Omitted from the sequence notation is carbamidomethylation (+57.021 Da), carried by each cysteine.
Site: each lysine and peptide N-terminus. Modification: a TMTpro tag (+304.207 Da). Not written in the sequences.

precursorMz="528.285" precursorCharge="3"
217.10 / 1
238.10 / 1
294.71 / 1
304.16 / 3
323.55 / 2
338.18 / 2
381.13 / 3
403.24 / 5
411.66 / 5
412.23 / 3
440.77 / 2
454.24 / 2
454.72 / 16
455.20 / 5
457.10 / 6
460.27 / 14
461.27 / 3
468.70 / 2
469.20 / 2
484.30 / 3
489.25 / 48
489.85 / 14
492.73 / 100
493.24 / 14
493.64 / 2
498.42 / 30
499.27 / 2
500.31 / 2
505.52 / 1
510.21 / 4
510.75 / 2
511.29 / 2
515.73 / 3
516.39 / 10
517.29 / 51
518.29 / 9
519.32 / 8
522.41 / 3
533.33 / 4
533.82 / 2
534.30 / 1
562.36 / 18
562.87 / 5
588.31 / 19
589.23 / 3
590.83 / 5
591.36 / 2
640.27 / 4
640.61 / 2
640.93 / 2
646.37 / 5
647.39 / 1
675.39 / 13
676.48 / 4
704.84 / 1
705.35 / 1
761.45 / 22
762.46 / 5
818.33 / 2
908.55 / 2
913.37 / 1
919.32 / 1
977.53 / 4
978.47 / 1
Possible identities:
  DLLDFSAGGVER, probability 99%
PTMs: only the fixed ones
Molecular formula: C63[13C]7H112N16[15N]2O23
Calculated mass: 1581.8323 Da
Intensity explained: 58%
Backbone bonds with an ion: 9 of 11
Species: Streptomyces formicae
Neutral mass: 1581.833 Da
Order taken from the database: D1-L2, E11-R12
What each peak is: y2 (304.16) | y3 (403.24) | y4 (460.27) | y5 (517.29) | y6 (588.31) | y7 (675.39) | y7++ (338.18) | y8++ (411.66) | y9++ (469.20) | b2 (533.33) | b3 (646.37) | b4 (761.45) | b5 (908.55) | b5++ (454.72) | b6++ (498.42) | b7++ (533.82) | b8++ (562.36) | b9++ (590.83) | b10++ (640.27) | b6-H2O (977.53) | b6-H2O++ (489.25) | y4 isotope (461.27) | y5 isotope (518.29) | y6 isotope (589.23) | b3 isotope (647.39) | y7 isotope (676.48) | b4 isotope (762.46) | b6-H2O isotope (978.47)

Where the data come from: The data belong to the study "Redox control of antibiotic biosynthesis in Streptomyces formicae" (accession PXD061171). The specimen is from Streptomyces formicae. Experimental condition: material: whole-cell biomass; medium: SFM agar; time: 5 days growth. The enzyme used for digestion was trypsin. Measured on Orbitrap Eclipse (CID). MS2 resolution: low (0.5 m/z tolerance).